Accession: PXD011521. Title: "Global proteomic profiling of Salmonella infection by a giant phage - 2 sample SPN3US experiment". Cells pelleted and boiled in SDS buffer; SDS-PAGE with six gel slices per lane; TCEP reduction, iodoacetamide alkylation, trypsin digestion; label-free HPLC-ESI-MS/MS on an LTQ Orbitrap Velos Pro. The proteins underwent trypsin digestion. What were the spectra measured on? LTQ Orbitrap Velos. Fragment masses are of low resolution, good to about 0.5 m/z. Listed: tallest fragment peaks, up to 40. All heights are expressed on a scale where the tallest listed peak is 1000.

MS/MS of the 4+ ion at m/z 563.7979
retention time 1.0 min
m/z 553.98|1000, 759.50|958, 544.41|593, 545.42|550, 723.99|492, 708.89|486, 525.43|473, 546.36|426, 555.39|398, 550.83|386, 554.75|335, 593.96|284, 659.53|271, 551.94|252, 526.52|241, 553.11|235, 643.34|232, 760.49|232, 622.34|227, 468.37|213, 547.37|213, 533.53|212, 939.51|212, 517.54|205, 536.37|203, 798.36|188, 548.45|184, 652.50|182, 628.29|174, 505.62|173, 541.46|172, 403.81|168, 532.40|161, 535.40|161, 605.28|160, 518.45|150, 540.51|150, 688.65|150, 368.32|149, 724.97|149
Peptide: KLENHLAEMVTQANEQLKR, 90%
PTMs: none | Calculated mass: 2251.1743 Da | Mass error: -5.2 ppm | Matched intensity: 35% | Backbone bonds with an ion: 7 of 18 | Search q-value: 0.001 | Neutral mass: 2251.162 Da | Residues whose order the peaks leave open: L2-E3, N4-H5, V10-R19
Peak assignments:
mz,ion
368.32,b6++
403.81,b7++
468.37,b8++ or b4-NH3
544.41,y4 or y9++
593.96,y10++
605.28,b5-NH3
622.34,b5
628.29,y16+++
659.53,y11++
708.89,y18+++
723.99,y12++
759.50,y13++